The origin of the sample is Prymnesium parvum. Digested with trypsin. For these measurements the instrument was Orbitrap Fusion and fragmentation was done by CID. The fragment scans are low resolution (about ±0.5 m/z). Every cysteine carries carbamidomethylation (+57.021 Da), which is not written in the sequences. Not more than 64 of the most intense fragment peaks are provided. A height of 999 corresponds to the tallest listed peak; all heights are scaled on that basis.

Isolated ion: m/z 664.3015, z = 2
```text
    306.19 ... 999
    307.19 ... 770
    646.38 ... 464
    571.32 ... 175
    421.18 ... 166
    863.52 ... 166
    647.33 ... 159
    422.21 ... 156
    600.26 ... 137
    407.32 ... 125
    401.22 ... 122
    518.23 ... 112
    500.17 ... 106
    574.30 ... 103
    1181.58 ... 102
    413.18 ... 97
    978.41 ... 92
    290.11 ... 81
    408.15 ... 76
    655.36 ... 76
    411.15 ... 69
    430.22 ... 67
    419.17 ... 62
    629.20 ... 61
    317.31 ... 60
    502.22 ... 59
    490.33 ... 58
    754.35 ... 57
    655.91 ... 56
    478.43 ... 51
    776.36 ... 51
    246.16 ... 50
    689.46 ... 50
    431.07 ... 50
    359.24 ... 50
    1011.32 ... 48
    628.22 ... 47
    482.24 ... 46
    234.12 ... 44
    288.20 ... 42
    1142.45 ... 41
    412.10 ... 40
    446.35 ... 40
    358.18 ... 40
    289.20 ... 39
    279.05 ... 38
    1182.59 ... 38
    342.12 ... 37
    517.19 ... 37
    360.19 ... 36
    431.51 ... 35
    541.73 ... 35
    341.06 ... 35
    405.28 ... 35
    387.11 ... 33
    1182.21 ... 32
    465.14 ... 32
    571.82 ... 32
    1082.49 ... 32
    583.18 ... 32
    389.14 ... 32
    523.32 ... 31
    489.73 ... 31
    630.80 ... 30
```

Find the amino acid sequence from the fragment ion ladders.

Given a precursor m/z of 664.3015 and a charge of 2+, the neutral mass equals 1326.588 Da.

In the y series, reading runs from the C-terminus and begins at water plus a proton (19.018):
y2 246.16: +227.14 = a gap that fits A + R, or K/Q + V, or L/I + N (order open)
y3 317.31: +71.15 = A
y4 446.35: +129.04 = E
y5 574.30: +127.95 = K/Q
y6 689.46: +115.16 = D
y8 863.52: +174.06 = tentatively S + S
y9 978.41: +114.89 = D
MH+ - last y ion: 349.19 = a gap that fits W + Y (order open)

Start at 1.007 (a proton) and follow the b series from the N-terminus:
b? 465.14: +464.13 = an unresolved gap
b? 754.35: +289.21 = a gap that fits C(+57.02) + E (order open)
b? 1082.49: +328.14 = an unresolved gap
b? 1181.58: +99.09 = V
Delta (MH+ - H2O - last b): 128.01 = K/Q

Sequence with mass gaps: {349.19}D{174.06}D(K/Q)EAV(K/Q).

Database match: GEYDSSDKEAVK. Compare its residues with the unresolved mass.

- GEY: calculated 349.127, observed 349.19
- SS: calculated 174.064, observed 174.06
Whole peptide: calculated 1326.594 Da, measured 1326.588.

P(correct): 99%
Fragment matches: 246.16 [y2], 317.31 [y3], 446.35 [y4], 574.30 [y5], 689.46 [y6], 863.52 [y8], 978.41 [y9], 571.32 [y10^2], 465.14 [b4], 754.35 [b7], 1082.49 [b10], 1181.58 [b11], 655.36 [prec-H2O^2]